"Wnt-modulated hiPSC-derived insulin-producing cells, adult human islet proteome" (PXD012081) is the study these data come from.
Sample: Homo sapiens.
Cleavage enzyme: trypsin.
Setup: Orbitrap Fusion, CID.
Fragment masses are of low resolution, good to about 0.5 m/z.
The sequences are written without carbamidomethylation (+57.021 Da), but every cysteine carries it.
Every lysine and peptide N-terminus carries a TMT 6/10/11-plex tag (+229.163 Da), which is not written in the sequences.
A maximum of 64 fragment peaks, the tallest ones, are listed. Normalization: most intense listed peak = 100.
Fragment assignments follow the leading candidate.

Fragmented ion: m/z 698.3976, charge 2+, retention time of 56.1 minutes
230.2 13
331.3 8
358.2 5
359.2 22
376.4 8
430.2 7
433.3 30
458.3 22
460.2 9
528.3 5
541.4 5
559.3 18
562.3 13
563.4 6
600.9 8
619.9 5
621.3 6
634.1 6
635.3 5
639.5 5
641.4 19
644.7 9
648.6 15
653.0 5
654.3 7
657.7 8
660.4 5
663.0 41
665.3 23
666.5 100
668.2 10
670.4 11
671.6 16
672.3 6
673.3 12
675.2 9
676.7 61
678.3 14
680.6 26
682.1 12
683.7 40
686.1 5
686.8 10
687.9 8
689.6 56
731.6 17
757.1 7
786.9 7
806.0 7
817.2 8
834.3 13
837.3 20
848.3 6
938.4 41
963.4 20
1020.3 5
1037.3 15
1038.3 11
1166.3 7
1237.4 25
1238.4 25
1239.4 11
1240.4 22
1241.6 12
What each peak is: 376.4 [y1]; 433.3 [y2]; 562.3 [y3]; 837.3 [y5]; 938.4 [y6]; 1037.3 [y7]; 359.2 [b1]; 458.3 [b2]; 559.3 [b3]; 834.3 [b5]; 963.4 [b6]; 358.2 [y1-18]; 673.3 [y4-17]; 541.4 [b3-18]; 817.2 [b5-17]; 331.3 [a1]; 430.2 [a2]; 689.6 [prec-18(2+)]; 563.4 [y3 iso1]; 1038.3 [y7 iso1]
Putative IDs:
1) EVTFQEGK (confidence 0.99)
Modifications: only the fixed ones
Formula: C57[13C]8H104N12[15N]2O19
Theoretical neutral mass: 1394.7811 Da
Mass error: -0.3 ppm
Share of listed intensity explained: 34%
Bond coverage: 6 of 7
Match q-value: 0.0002
Protein match: Ras-related protein Rab-17 (RAB17, Q9H0T7)
Residues: 141-148
Protein's organism: Homo sapiens
Observed mass: 1394.781 Da
Residues whose order the peaks leave open: F4-Q5